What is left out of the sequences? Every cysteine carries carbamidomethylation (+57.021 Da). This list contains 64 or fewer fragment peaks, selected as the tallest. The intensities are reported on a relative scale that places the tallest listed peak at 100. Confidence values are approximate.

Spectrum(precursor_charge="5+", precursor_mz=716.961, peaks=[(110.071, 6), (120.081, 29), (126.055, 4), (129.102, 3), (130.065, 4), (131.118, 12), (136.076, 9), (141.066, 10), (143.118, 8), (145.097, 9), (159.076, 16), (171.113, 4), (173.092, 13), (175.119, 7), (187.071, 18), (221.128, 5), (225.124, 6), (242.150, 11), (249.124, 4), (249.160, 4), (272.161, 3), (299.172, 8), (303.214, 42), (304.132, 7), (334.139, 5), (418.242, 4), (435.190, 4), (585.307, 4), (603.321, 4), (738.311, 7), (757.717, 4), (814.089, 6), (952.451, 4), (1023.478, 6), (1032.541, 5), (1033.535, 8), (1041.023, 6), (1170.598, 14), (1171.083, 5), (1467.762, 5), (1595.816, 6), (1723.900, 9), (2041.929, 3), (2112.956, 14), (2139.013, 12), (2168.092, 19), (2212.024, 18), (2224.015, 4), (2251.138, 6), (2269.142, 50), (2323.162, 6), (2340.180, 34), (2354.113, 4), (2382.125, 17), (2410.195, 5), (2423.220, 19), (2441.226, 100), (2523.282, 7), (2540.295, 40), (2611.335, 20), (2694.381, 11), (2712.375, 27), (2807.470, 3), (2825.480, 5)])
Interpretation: GEFTGTYITAVTATSN[Deamidated]EIKESPLHGTQNTIN[Deamidated]KR (0.95)
Molecular formula: C154H246N42O56
Explained intensity: 76%
Bonds covered: 18 of 32
Species: Gallus gallus
Measured neutral mass: 3579.769 Da
Order taken from the database: G1-E2, G5-Y7, S15-I18, E20-L23, G25-I30
Fragment assignments:
110.071  Imm-H
120.081  Imm-F
136.076  Imm-Y
143.118  internal AV-CO
145.097  internal TA-CO
159.076  a2
171.113  internal AV
173.092  internal TA
175.119  y1
187.071  b2
221.128  internal FT-CO
249.124  internal FT
272.161  internal TAV
303.214  y2
334.139  b3
418.242  y3
435.190  b4
585.307  y10^2+
738.311  b7-H2O
1023.478  b10-H2O
1032.541  y9
1170.598  y21^2+
1595.816  y14
1723.900  y15
2168.092  y19
2251.138  y20-H2O
2269.142  y20
2323.162  y21-NH3
2340.180  y21
2423.220  y22-H2O
2441.226  y22
2523.282  y23-NH3
2540.295  y23
2611.335  y24
2694.381  y25-H2O
2712.375  y25
2807.470  y26-H2O
2825.480  y26

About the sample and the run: Sample organism: Homo sapiens. Proteolysis: trypsin. The instrument was Orbitrap Exploris 480. The peak lists were processed by MaxQuant, which moves fragments of known charge to their 1+ m/z.